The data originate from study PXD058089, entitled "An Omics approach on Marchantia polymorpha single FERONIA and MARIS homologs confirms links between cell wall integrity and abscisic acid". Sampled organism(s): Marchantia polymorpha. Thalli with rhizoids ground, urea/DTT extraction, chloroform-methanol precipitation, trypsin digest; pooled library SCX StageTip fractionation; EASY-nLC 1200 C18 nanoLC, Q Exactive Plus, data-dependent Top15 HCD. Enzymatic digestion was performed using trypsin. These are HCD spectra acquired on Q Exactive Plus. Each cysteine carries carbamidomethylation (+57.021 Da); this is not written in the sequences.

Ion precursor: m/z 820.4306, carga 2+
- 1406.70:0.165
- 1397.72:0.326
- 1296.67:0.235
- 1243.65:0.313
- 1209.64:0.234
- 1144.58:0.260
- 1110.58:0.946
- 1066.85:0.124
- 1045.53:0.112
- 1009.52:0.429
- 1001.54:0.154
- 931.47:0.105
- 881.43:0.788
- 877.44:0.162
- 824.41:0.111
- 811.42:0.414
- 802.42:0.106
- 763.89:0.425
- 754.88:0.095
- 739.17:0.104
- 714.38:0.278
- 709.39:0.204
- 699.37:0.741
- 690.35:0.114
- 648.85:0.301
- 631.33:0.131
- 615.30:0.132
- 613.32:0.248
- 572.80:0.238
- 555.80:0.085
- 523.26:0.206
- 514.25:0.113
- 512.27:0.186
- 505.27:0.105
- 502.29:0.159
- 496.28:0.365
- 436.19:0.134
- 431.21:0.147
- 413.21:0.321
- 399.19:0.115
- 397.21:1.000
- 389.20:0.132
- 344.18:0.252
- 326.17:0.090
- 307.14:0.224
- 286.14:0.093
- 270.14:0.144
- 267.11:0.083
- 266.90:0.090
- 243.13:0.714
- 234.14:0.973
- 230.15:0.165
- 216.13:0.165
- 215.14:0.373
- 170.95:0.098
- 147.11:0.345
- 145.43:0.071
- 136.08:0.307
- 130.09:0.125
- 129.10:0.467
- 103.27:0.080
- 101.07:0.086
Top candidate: IETSVTKGDNVVYSK
Confidence in the match: 99%
PTMs: none; Chemical formula: C71H118N18O26; Calculated monoisotopic mass: 1638.8465 Da; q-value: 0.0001; From protein: 20 kDa chaperonin, chloroplastic (AXG93_1040s1240, A0A176VF36); Location: 113-127
Marked peaks:
129.10 → y1-18
130.09 → y1-17
136.08 → immonium Y
147.11 → y1
215.14 → a2
216.13 → y2-18
230.15 → int(TK)
234.14 → y2
243.13 → b2
326.17 → b3-18
344.18 → b3
389.20 → int(TSVT)
397.21 → y3
413.21 → b4-18
431.21 → b4
496.28 → y4
505.27 → y9^2
512.27 → b5-18
514.25 → b10-18^2
523.26 → b10^2
555.80 → y10^2
572.80 → b11^2
613.32 → b6-18
631.33 → b6
648.85 → y12^2
690.35 → y13-18^2
699.37 → y13^2
709.39 → y6
754.88 → y14-18^2
763.89 → y14^2
811.42 → precursor-18^2
824.41 → y7
881.43 → y8
931.47 → b9
1009.52 → y9
1045.53 → b10
1110.58 → y10
1144.58 → b11
1209.64 → y11
1243.65 → b12
1296.67 → y12
1397.72 → y13
1406.70 → b13